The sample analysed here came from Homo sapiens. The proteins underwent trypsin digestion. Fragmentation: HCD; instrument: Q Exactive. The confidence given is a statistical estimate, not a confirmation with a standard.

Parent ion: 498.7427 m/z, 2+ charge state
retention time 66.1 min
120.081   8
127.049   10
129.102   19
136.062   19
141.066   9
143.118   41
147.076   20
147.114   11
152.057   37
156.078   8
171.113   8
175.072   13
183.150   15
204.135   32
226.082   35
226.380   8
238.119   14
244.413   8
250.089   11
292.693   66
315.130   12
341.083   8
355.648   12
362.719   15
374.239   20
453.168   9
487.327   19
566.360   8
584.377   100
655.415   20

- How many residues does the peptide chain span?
  Number of residues: 10.

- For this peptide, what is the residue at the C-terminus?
  Residue: lysine (K).

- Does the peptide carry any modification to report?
  Yes, the peptide carries phosphorylation on S3.

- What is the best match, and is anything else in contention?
  1. SSS[+79.9663]APLGLGK (0.90)
2. SS[+79.9663]SAPLGLGK (0.05)
The site of the modification is ambiguous.

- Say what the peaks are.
  129.102 -> y1-H2O, 143.118 -> int(LG-CO), 147.076 -> a2, 147.114 -> y1, 171.113 -> int(LG), 175.072 -> b2, 204.135 -> y2, 292.693 -> y6²⁺, 315.130 -> b4-H3PO4, 362.719 -> y8-H3PO4²⁺, 374.239 -> y4, 487.327 -> y5, 584.377 -> y6, 655.415 -> y7

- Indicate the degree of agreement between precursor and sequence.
  The theoretical value, m/z 498.7417, yields a relative error of +2.0 ppm.

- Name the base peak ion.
  m/z 584.377 represents y6, namely the last 6 residues (PLGLGK), charge 1+.

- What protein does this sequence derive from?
  Fibrosin-1-like protein (FBRSL1, Q9HCM7), residues 338 to 347.

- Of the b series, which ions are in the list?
  b2.